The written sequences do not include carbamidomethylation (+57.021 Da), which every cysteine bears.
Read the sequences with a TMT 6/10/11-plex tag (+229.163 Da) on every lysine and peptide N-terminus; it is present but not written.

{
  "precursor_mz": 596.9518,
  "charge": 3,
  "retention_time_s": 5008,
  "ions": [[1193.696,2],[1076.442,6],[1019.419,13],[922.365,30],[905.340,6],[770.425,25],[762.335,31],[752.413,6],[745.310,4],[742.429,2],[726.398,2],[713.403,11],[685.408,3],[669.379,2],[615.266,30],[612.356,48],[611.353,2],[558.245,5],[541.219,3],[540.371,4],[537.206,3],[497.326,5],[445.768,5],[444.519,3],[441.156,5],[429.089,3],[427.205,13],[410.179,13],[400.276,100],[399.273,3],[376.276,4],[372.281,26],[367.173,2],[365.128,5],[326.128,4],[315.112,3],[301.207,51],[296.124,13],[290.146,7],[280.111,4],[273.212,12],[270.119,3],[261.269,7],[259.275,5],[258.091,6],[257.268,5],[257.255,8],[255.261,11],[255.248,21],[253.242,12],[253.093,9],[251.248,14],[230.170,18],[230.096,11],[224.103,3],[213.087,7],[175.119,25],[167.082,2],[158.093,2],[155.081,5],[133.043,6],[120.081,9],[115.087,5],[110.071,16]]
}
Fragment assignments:
immonium H: 110.071
immonium F: 120.081
immonium C(cam): 133.043
int. GP: 155.081
y1-NH3: 158.093
y1: 175.119
int. PD: 213.087
int. PC-CO: 230.096
tag ion: 230.170
int. HD: 253.093
int. PC: 258.091
a1: 273.212
y2: 290.146
b1: 301.207
int. GPC: 315.112
int. GMH: 326.128
int. CFG: 365.128
a2: 372.281
b2: 400.276
y3-NH3: 410.179
y3: 427.205
int. GMHD: 441.156
b3: 497.326
y4-NH3: 541.219
y4: 558.245
b4: 612.356
y5: 615.266
a5: 685.408
b5: 713.403
a6: 742.429
y6-NH3: 745.310
b6-H2O: 752.413
y6: 762.335
b6: 770.425
y7-NH3: 905.340
y7: 922.365
y8: 1019.419
y9: 1076.442
Match: AVPDTGPCFGMHDR
Reliability: 99%
Lower-ranked matches: none found
Theoretical neutral mass: 1787.8286 Da; Precursor mass error: +2.8 ppm; Intensity explained: 80%; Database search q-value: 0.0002

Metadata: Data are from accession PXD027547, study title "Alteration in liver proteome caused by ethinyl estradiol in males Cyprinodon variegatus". Sample origin: Cyprinodon variegatus. The sample: run type: fraction series; material: liver; sex: male; TMT mix: 5 ethinyl estradiol 100 ng/L pools and 5 solvent control (DMSO) pools; time: 7 days exposure. Proteolysis: trypsin. The experiment used LTQ Orbitrap Elite as its mass spectrometer.